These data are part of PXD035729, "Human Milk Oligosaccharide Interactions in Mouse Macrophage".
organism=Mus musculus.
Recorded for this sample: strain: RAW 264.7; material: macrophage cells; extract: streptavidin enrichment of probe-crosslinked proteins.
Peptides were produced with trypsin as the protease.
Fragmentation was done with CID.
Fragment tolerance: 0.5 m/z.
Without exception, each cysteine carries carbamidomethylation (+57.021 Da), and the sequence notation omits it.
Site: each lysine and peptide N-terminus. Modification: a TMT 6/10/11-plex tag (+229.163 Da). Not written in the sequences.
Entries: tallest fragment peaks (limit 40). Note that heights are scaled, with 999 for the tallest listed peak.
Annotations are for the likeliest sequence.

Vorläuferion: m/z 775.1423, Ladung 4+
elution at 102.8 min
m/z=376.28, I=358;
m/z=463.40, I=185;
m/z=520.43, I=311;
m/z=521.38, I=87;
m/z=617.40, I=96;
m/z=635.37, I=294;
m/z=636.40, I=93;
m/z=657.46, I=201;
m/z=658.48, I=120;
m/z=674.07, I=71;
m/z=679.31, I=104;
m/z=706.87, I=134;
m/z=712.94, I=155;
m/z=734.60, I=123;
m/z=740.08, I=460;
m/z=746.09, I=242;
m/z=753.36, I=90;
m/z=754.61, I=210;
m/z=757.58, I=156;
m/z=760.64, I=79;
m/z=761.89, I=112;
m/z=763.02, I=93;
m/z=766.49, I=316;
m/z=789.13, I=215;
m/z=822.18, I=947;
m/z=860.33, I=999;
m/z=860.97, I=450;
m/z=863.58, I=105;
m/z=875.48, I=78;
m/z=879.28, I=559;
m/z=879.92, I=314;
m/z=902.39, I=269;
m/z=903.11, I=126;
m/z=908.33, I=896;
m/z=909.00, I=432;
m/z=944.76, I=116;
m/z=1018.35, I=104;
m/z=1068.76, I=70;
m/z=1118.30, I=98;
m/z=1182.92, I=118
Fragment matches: 376.28 = y(1) | 463.40 = y(2) | 520.43 = y(3) | 635.37 = y(4) | 734.60 = y(5) | 863.58 = y(6) | 674.07 = b(10)++ | 909.00 = b(15)++ | 944.76 = b(16)++ | 1018.35 = b(17)++ | 679.31 = b(17)+++ | 1068.76 = b(18)++ | 712.94 = b(18)+++ | 1118.30 = b(19)++ | 746.09 = b(19)+++ | 1182.92 = b(20)++ | 789.13 = b(20)+++ | 822.18 = b(21)+++ | 879.28 = b(23)+++ | 908.33 = b(24)+++ | 617.40 = y(4)-H2O | 903.11 = y(16)-H2O++ | 860.33 = b(22)+++ or b(14)++ | 521.38 = y(3) 13C | 636.40 = y(4) 13C
Candidate peptides:
1) LHDEDHTVVASNN(+0.98)GPAFTVEVDGSK 80%
2) LHDEDHTVVASN(+0.98)NGPAFTVEVDGSK 15%
Protein match: Propionyl-CoA carboxylase alpha chain, mitochondrial (Pcca, Q91ZA3); Location: 561-585; Organism: Mus musculus